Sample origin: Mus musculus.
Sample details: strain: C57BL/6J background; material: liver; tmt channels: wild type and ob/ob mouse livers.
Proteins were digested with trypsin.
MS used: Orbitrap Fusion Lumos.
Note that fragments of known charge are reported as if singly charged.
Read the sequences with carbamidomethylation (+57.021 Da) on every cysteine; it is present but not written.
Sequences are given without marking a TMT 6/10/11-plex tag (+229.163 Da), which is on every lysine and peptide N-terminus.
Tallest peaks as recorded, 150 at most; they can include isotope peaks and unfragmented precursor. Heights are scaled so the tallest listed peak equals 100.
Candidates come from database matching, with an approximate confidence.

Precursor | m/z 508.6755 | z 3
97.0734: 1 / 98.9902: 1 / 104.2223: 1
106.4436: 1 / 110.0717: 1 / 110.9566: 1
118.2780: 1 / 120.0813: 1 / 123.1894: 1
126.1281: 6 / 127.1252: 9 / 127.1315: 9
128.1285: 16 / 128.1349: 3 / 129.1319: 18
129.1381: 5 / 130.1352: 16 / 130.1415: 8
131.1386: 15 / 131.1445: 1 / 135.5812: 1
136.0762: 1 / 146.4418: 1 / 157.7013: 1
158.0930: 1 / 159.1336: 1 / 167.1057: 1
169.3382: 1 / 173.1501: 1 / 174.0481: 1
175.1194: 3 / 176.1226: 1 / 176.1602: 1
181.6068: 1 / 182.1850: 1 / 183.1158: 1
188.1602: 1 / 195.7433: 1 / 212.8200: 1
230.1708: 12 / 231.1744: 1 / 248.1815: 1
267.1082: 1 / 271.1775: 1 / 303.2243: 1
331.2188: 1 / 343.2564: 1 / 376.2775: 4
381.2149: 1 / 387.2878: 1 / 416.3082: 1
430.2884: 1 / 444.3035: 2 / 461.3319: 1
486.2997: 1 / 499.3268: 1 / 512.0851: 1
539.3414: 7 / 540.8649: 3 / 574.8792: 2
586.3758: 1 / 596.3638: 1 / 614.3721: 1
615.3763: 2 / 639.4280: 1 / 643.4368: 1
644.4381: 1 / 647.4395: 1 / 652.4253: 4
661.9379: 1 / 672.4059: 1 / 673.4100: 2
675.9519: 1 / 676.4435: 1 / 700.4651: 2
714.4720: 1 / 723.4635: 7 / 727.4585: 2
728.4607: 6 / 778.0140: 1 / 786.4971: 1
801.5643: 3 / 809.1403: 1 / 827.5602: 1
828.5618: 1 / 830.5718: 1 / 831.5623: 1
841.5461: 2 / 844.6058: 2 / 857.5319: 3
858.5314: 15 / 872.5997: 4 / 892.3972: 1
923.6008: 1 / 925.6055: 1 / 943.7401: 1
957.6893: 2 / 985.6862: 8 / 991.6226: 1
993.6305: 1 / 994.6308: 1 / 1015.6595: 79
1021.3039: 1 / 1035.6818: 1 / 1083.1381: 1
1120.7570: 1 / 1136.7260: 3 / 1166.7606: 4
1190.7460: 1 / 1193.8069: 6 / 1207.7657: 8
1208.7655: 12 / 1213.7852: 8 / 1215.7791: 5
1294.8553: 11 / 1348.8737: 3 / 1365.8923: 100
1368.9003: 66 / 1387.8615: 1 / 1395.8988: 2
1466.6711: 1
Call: TLKALYK
Confidence: 90%
Modifications: only the fixed ones
Molecular formula: C64[13C]12H129N12[15N]3O16
Precursor error: -0.6 ppm
Bonds covered: 6 of 6
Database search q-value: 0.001
Source protein: Phenylalanine-4-hydroxylase (Pah, P16331)
Protein positions: 193-199
Taxon: Mus musculus
Order taken from the database: none
Identified fragments:
- 126.1281: reporter
- 127.1252: reporter
- 127.1315: reporter
- 128.1285: reporter
- 128.1349: reporter
- 129.1319: reporter
- 129.1381: reporter
- 130.1352: reporter
- 130.1415: reporter
- 131.1386: reporter
- 131.1445: reporter
- 136.0762: imm Y
- 230.1708: tag ion
- 231.1744: tag ion isotope
- 303.2243: a1
- 331.2188: b1
- 376.2775: y1
- 416.3082: a2
- 444.3035: b2
- 539.3414: y2
- 540.8649: y5^2+
- 574.8792: b6^2+
- 652.4253: y3
- 723.4635: y4
- 801.5643: b3
- 844.6058: a4
- 872.5997: b4
- 957.6893: a5
- 985.6862: b5
- 1193.8069: y6